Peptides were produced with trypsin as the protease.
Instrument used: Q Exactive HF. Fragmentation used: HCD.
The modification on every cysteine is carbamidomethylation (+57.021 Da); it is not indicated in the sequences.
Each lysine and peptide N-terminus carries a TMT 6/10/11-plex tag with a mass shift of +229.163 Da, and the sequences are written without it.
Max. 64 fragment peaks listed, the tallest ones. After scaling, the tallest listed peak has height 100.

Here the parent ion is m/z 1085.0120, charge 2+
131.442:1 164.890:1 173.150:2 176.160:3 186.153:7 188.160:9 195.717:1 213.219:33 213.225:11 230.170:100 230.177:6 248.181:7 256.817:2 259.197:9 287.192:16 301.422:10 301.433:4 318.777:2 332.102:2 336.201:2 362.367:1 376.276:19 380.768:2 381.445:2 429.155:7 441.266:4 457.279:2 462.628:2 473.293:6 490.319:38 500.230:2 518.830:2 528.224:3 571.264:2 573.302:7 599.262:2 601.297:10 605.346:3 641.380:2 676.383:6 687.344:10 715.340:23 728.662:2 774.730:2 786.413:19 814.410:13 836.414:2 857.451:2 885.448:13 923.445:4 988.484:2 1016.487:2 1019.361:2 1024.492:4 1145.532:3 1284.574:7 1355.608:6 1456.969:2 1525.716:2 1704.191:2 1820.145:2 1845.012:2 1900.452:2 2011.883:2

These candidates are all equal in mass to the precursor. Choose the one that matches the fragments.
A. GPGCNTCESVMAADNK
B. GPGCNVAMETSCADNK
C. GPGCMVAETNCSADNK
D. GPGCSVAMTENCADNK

Select B (GPGCNVAMETSCADNK). The number of matched b and y ions is 8 for A, 17 for B, 8 for C and 8 for D.

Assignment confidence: 0.99
Fragment assignments: 230.170 -> whole tag; 490.319 -> y2; 715.340 -> b5; 376.276 -> y1; 786.413 -> a6; 287.192 -> b1; 885.448 -> b7; 814.410 -> b6; 687.344 -> a5; 601.297 -> b4; 259.197 -> a1; 1284.574 -> y9; 573.302 -> a4; 429.155 -> int(PGCN); 473.293 -> y2-NH3; 1355.608 -> y10; 676.383 -> y4; 923.445 -> y6; 441.266 -> b3; 1024.492 -> y7; 605.346 -> y3; 528.224 -> int(PGCNV); 1145.532 -> b9; 1016.487 -> b8; 836.414 -> y5; 988.484 -> a8; 599.262 -> int(PGCNVA); 857.451 -> a7; 332.102 -> int(GCN)